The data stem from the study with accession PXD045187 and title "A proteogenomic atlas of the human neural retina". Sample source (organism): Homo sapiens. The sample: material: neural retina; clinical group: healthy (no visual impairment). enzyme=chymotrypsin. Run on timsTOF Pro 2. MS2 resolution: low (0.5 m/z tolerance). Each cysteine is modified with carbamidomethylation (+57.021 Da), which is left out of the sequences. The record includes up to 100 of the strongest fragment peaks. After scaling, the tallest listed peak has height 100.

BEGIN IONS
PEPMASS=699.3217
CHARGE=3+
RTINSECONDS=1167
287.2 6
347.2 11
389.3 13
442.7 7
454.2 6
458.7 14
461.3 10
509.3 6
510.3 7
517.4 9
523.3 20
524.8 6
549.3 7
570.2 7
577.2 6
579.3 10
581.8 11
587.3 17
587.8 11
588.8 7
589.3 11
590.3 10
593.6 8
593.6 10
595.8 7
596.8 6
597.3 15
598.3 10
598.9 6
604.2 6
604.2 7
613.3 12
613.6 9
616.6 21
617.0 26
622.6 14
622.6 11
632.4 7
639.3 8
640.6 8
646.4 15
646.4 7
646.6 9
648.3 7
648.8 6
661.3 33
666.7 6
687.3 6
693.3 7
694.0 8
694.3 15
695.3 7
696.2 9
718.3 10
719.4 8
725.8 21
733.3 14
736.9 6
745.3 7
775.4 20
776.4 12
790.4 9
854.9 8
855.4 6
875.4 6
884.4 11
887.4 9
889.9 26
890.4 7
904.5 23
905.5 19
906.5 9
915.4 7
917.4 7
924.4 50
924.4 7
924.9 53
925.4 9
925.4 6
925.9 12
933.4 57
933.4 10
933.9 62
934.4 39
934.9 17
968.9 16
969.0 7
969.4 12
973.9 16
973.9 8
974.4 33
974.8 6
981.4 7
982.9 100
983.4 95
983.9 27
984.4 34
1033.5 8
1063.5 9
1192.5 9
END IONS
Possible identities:
1. AKM[Oxidation]IEEDTEEEEEKASVL (99%)
Mods: oxidation on M3 | Molecular formula: C86H142N20O38S | Calculated mass: 2094.9515 Da | Error: -3.9 ppm | Cleavages seen: 14 of 17 | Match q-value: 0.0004 | Protein's organism: Homo sapiens | Measured neutral mass: 2094.943 Da | Order not shown by the fragments: A1-M3, I4-E5
Interpreted peaks: b3 (347.2), y4 (389.3), y5 or y9++ (517.4), y10++ (581.8), b5 (589.3), y11++ (632.4), y6 (646.4), b11++ (661.3), b6 (718.3), b12++ (725.8), y7 (775.4), y7 13C (776.4), b13++ (790.4), y15++ (875.4), y8-NH3 (887.4), b15++ (889.9), y8 (904.5), b8-NH3 (917.4), b16-H2O++ (924.4), b16++ (933.4), b17++ (982.9), y9 (1033.5), b9 (1063.5), b10 (1192.5)